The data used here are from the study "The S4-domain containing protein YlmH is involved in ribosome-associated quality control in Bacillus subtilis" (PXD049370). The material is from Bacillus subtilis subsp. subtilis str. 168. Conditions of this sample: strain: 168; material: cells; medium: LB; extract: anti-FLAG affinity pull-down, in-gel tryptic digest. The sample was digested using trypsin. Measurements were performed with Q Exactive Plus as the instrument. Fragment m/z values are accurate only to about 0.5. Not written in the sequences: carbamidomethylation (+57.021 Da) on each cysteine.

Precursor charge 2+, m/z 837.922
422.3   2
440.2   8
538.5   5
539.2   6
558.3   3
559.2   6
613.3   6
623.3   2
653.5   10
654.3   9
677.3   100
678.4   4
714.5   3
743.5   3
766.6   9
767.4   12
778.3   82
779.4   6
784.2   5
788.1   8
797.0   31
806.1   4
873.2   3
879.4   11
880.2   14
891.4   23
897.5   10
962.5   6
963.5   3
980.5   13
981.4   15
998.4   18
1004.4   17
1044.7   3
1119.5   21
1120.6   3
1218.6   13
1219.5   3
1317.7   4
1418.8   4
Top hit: QQTVVDLLTPEEM(ox)R
Reliability: very strong
Close rivals: nothing close
Modified residues: oxidation on M13
Formula: C70H119N19O26S
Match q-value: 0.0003
Taxon: Bacillus subtilis
Observed mass: 1673.829 Da
Order taken from the database: P10-R14
Interpreted peaks:
  677.3 y5
  778.3 y6
  891.4 y7
  1004.4 y8
  1119.5 y9
  1218.6 y10
  1317.7 y11
  1418.8 y12
  897.5 b8
  998.4 b9
  440.2 b4-NH3
  539.2 b5-NH3
  767.4 b7-NH3
  879.4 b8-H2O
  980.5 b9-H2O
  981.4 b9-NH3
  678.4 y5 isotope
  779.4 y6 isotope
  1120.6 y9 isotope
  1219.5 y10 isotope